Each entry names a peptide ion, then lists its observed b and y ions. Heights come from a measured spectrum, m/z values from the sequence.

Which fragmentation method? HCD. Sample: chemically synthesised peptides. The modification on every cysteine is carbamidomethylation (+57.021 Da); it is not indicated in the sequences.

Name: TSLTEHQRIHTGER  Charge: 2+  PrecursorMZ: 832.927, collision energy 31
175.1190	76	y1
302.1711	5	b3
361.1830	13	y3
462.2307	24	y4
567.2997	100	y9 2+
599.2896	21	y5
602.3151	9	b10 2+
669.3203	7	b6
682.3449	10	y11 2+
712.3737	24	y6
738.8870	13	y12 2+
745.8710	26	b13 2+
782.4030	8	y13 2+
797.3788	7	b7
953.4799	13	b8
1066.5640	12	b9
1203.6229	13	b10
1361.6920	5	b12
1490.7346	39	b13

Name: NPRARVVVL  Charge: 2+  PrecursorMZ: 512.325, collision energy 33
132.1019	49	y1
212.1030	4	b2
231.1703	67	y2
298.1748	49	b5 2+
347.7090	18	b6 2+
368.2041	11	b3
397.2432	54	b7 2+
406.7769	17	y7 2+
446.7774	100	b8 2+
455.3033	52	y8 2+
585.4083	8	y5
595.3423	3	b5
656.4454	54	y6
793.4791	4	b7

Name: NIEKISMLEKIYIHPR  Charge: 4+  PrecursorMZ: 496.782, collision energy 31
136.5895	1	y2 2+
137.0817	1	y3 3+
175.1190	20	y1
205.1190	17	y3 2+
228.1343	33	b2
261.6610	5	y4 2+
272.1717	100	y2
309.5239	3	y7 3+
343.1927	14	y5 2+
343.1976	14	b6 2+
352.5381	2	y8 3+
357.1768	10	b3
390.2328	14	y9 3+
399.7347	19	y6 2+
408.7178	1	b7 2+
409.2306	62	y3
433.9129	9	y10 3+
433.9162	9	b11 3+
462.9236	15	y11 3+
463.7822	41	y7 2+
465.2599	1	b8 2+
485.2718	4	b4
488.2707	10	b12 3+
500.6183	15	y12 3+
522.3147	43	y4
528.3035	33	y8 2+
543.3166	31	y13 3+
571.6517	1	b14 3+
584.8455	40	y9 2+
586.3308	38	y14 3+
598.3559	13	b5
624.0255	16	y15 3+
650.3657	30	y10 2+
650.3707	30	b11 2+
685.3780	92	y5
685.3879	92	b6
693.8818	60	y11 2+
731.9023	3	b12 2+
750.4238	37	y12 2+
788.4444	1	b13 2+
798.4621	36	y6
814.4713	8	y13 2+
816.4284	5	b7
878.9926	4	y14 2+
926.5571	9	y7
929.5125	1	b8
1055.5996	5	y8
1168.6837	2	y9

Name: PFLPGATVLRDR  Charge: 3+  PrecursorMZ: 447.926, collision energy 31
175.1190	11	y1
245.1284	30	b2
290.1459	1	y2
329.7034	1	y5 2+
358.2125	4	b3
380.2272	1	y6 2+
415.7458	1	y7 2+
444.2565	4	y8 2+
492.7829	100	y9 2+
549.3250	34	y10 2+
559.3311	1	y4
622.8591	25	y11 2+
658.3995	1	y5
684.3715	1	b7
759.4471	1	y6
830.4843	1	y7
887.5057	1	y8
984.5585	1	y9

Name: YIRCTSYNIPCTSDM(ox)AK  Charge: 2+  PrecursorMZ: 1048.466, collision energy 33
218.1499	10	y2
365.1853	17	y3
433.2558	4	b3
480.2122	4	y4
567.2443	5	y5
668.2920	9	y6
925.3754	84	y8
944.4294	6	b7
1038.4595	9	y9
1058.4724	36	b8
1171.5564	100	b9
1731.7465	6	b14

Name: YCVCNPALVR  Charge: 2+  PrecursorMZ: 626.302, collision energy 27
175.1190	14	y1
274.1874	11	y2
324.1013	80	b2
387.2714	7	y3
415.2211	1	y7 2+
423.1697	18	b3
458.3085	4	y4
464.7553	3	y8 2+
544.7706	22	y9 2+
555.3613	49	y5
583.2003	5	b4
669.4042	34	y6
697.2432	3	b5
829.4349	91	y7
865.3331	1	b7
928.5033	100	y8
978.4172	1	b8
1088.5339	7	y9

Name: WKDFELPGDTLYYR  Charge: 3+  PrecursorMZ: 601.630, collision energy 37
158.0944	5	b2 2+
175.1190	29	y1
315.1815	8	b2
338.1823	18	y2
430.2085	11	b3
492.7429	29	y8 2+
501.2456	58	y3
549.2849	1	y9 2+
577.2769	3	b4
614.3297	38	y4
706.3195	17	b5
715.3774	76	y5
819.4036	11	b6
830.4043	32	y6
887.4258	100	y7
916.4564	1	b7
984.4785	68	y8
1088.5048	1	b9

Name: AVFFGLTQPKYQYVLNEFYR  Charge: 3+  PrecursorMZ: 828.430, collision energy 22
171.1128	38	b2
175.1190	7	y1
318.1812	56	b3
338.1823	7	y2
421.2138	4	y6 2+
465.2496	21	b4
470.7480	6	y7 2+
485.2507	9	y3
522.2711	12	b5
545.3082	2	b10 2+
552.2797	6	y8 2+
614.2933	10	y4
616.3090	3	y9 2+
626.8398	2	b11 2+
635.3552	22	b6
690.8691	11	b12 2+
697.8406	3	y10 2+
728.3362	46	y5
736.4028	10	b7
761.8881	2	y11 2+
772.4008	75	b13 2+
810.4145	80	y12 2+
821.9351	19	b14 2+
841.4203	55	y6
864.4614	19	b8
874.4437	18	y13 2+
878.4771	6	b15 2+
924.9676	55	y14 2+
940.4887	22	y7
981.5096	22	y15 2+
1000.0198	4	b17 2+
1010.0204	100	y16 2+
1073.5541	4	b18 2+
1083.5546	60	y17 2+
1103.5520	15	y8
1157.0887	51	y18 2+
1252.6725	3	b11
1380.7311	3	b12
1394.6740	2	y10
1543.7944	2	b13

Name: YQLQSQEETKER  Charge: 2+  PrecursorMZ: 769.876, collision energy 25
175.1190	13	y1
292.1292	100	b2
304.1616	9	y2
405.2133	28	b3
432.2565	7	y3
503.7436	2	y8 2+
533.2719	12	b4
533.3042	12	y4
567.7729	11	y9 2+
620.3038	5	b5
624.3149	96	y10 2+
662.3468	13	y5
688.3442	26	y11 2+
748.3624	4	b6
791.3893	20	y6
877.4050	5	b7
919.4479	17	y7
1006.4800	77	y8
1107.4952	3	b9
1134.5386	53	y9
1235.5902	3	b10
1247.6227	72	y10
1364.6328	7	b11

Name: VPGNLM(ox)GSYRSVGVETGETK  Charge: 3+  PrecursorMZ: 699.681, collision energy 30
147.1128	27	y1
197.1284	21	b2
248.1605	77	y2
254.1499	8	b3
368.1928	12	b4
434.2245	4	y4
481.2769	7	b5
535.2722	22	y5
589.7848	5	b11 2+
639.3190	9	b12 2+
663.3384	9	y12 2+
664.3148	17	y6
685.3338	6	b7
706.8544	8	y13 2+
735.3652	48	y14 2+
781.8852	7	b15 2+
808.8829	44	y15 2+
820.4047	25	y8
860.9198	5	b17 2+
865.4249	23	y16 2+
919.4731	47	y9
922.4464	21	y17 2+
925.4411	14	b18 2+
950.9571	100	y18 2+
999.4835	53	y19 2+
1006.5051	5	y10

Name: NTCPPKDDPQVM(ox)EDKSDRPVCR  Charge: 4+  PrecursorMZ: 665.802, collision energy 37
175.1190	20	y1
216.0979	44	b2
344.1896	47	y5 2+
376.1285	20	b3
445.2191	5	y7 2+
470.2151	4	y11 3+
509.2665	100	y8 2+
531.2708	34	y4
545.9241	11	y13 3+
566.7800	28	y9 2+
578.2750	25	y14 3+
631.3013	37	y10 2+
687.3719	23	y5
698.3290	6	b6
704.8190	43	y11 2+
730.0089	27	y18 3+
754.3532	39	y12 2+
762.3598	59	y19 3+
818.3825	12	y13 2+
849.3859	13	y21 3+
866.9089	55	y14 2+
924.4224	6	y15 2+
928.3829	17	b8
981.9359	13	y16 2+
1017.5258	6	y8
1094.5096	7	y18 2+